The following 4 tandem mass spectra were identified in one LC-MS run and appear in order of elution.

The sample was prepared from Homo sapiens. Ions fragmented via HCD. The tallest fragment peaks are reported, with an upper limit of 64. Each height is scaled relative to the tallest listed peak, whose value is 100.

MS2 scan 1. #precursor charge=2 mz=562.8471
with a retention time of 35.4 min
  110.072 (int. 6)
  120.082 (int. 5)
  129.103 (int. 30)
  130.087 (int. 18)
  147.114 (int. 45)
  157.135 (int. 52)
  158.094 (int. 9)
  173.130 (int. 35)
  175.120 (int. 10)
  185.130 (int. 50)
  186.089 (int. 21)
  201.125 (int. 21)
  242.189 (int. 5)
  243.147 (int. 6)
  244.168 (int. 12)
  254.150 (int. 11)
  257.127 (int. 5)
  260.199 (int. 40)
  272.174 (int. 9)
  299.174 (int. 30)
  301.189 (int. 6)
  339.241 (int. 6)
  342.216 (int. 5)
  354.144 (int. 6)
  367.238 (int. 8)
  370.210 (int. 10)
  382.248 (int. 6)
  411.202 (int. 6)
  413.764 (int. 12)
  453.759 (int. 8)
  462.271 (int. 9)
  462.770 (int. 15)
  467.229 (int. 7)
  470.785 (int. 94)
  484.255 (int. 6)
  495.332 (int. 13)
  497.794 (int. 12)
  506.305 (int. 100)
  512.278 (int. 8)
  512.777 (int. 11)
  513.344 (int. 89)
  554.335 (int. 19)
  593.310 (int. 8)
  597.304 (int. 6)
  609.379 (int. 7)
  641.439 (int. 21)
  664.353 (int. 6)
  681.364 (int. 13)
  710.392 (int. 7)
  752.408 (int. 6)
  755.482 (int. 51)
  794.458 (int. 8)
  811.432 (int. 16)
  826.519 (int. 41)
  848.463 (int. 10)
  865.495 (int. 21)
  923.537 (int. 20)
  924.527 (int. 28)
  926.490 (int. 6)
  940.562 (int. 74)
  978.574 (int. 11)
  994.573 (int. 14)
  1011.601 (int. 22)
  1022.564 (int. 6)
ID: IANANKPGVLK
Confidence: firm
From protein: Calmegin (CLGN, O14967)
Ions assigned:
y1-18	129.10
y1-17	130.09
y1	147.11
a2	157.14
int(AN-28)	158.09
b2	185.13
int(AN)	186.09
y2-18	242.19
int(NK)	243.15
int(PGV)	254.15
int(ANA)	257.13
y2	260.20
b3	299.17
a4	342.22
int(PGVL)	367.24
b4	370.21
int(KPGV)	382.25
y8(2+)	413.76
y9-17(2+)	462.27
b5-17	467.23
y9(2+)	470.79
b5	484.26
y10-17(2+)	497.79
y10(2+)	506.31
y5	513.34
precursor-17(2+)	554.34
y6	641.44
y7	755.48
y8	826.52
b9-17	848.46
b9	865.50
y9-17	923.54
y9	940.56
b10	978.57
y10-17	994.57
y10	1011.60

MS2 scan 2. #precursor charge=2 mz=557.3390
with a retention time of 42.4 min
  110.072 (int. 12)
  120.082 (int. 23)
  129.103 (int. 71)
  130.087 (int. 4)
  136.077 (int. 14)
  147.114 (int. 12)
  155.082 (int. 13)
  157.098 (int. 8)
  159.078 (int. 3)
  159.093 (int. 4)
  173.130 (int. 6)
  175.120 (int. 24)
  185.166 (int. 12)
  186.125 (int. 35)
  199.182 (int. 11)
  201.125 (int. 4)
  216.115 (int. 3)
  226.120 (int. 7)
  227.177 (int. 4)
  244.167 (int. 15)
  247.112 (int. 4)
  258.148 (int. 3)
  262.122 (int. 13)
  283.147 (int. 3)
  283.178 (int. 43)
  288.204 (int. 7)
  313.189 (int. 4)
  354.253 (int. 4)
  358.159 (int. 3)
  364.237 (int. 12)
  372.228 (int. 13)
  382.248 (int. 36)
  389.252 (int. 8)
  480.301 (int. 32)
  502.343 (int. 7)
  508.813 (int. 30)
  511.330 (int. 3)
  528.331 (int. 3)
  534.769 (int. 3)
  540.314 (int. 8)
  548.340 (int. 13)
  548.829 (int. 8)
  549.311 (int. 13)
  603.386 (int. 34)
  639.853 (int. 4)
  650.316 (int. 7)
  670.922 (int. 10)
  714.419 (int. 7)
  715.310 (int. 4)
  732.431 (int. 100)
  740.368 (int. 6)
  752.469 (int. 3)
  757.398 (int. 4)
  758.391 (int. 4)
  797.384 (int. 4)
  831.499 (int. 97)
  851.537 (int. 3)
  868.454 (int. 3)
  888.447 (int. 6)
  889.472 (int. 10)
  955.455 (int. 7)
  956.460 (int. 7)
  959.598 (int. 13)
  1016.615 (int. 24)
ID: PGKVETLTIR
Confidence: firm
From protein: Toll-like receptor 2 (TLR2, O60603)
Ions assigned:
b2	155.08
y1	175.12
int(GK)	186.13
b3	283.18
y2	288.20
a4	354.25
b4-18	364.24
y3-17	372.23
b4	382.25
y3	389.25
y8(2+)	480.30
y4	502.34
y9(2+)	508.81
precursor-17(2+)	548.83
y5	603.39
y6-18	714.42
y6	732.43
y7	831.50
y8	959.60
y9	1016.62

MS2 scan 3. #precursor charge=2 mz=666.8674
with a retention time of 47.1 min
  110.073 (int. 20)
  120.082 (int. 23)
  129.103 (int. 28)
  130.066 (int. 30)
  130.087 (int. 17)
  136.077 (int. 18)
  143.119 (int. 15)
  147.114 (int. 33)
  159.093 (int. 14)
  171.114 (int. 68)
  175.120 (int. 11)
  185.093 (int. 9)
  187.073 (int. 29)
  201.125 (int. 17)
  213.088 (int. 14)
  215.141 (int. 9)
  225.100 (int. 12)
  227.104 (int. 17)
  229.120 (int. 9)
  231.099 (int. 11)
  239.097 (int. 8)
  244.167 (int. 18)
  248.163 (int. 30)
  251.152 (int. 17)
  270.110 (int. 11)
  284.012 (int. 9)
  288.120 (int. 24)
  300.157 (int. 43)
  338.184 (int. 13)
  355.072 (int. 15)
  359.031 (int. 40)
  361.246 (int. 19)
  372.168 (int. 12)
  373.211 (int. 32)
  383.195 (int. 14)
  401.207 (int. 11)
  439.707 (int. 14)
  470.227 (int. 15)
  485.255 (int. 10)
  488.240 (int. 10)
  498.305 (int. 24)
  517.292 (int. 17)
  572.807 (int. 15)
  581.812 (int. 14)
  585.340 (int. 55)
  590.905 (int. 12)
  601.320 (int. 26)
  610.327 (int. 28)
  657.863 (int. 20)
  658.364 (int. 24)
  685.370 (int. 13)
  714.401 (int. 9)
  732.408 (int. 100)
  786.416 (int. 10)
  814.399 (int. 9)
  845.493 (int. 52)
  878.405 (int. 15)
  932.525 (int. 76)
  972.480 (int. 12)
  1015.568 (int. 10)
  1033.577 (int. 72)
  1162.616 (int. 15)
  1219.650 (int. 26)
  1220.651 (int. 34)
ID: LGETSLFSHLTK
Confidence: firm
From protein: Toll-like receptor 2 (TLR2, O60603)
Ions assigned:
H immonium	110.07
F immonium	120.08
y1-18	129.10
y1-17	130.09
a2	143.12
y1	147.11
b2	171.11
int(GE)	187.07
int(SL)	201.13
int(ET-18)	213.09
int(LT)	215.14
int(SH)	225.10
int(ET)	231.10
y2	248.16
int(HL)	251.15
int(GET-18)	270.11
int(GET)	288.12
b3	300.16
int(SHL)	338.18
y3	361.25
int(FSH)	372.17
a4	373.21
b4-18	383.20
b4	401.21
b5-18	470.23
int(LFSH)	485.26
b5	488.24
y4	498.31
y9(2+)	517.29
y10-18(2+)	572.81
y10(2+)	581.81
y5	585.34
b6	601.32
y11(2+)	610.33
precursor-18(2+)	657.86
precursor-18(2+) isotope	658.36
y6-18	714.40
y6	732.41
y7	845.49
y8	932.53
b9	972.48
y9-18	1015.57
y9	1033.58
y10	1162.62
y11	1219.65
y11 isotope	1220.65

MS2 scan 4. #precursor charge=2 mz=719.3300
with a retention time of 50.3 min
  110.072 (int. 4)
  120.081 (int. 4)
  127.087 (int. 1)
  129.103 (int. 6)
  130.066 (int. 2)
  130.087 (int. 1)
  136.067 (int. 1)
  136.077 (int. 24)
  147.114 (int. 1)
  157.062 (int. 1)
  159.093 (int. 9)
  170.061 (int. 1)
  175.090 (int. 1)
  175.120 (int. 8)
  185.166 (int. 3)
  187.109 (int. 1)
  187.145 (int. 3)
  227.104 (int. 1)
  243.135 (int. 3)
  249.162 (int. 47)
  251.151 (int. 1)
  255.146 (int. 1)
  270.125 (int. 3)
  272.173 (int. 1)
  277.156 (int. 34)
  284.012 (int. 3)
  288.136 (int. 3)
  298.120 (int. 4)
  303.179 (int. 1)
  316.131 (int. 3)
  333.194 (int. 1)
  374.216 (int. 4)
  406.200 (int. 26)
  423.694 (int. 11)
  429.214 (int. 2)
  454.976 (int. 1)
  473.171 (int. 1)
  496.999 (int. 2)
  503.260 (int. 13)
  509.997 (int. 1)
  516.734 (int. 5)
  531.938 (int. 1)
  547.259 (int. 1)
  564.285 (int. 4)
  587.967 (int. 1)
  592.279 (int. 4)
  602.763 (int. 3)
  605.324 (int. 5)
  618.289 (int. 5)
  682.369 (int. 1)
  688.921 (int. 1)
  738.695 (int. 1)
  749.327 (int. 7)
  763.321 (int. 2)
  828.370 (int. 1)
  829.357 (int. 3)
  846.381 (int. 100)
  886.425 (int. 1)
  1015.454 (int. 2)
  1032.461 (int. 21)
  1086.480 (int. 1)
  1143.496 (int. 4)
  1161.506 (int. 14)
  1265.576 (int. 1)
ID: YLEWPMDEAQR
Confidence: firm
From protein: Toll-like receptor 2 (TLR2, O60603)
Ions assigned:
Y immonium	136.08
W immonium	159.09
y1	175.12
int(LE)	243.14
a2	249.16
b2	277.16
int(EW-28)	288.14
int(EW-18)	298.12
y2	303.18
int(EW)	316.13
y3	374.22
b3	406.20
y7(2+)	423.69
int(LEW)	429.21
int(PMDE)	473.17
y4	503.26
y8(2+)	516.73
a4	564.29
b4	592.28
y5	618.29
y6	749.33
y7-18	828.37
y7-17	829.36
y7	846.38
y8	1032.46
y9-18	1143.50
y9	1161.51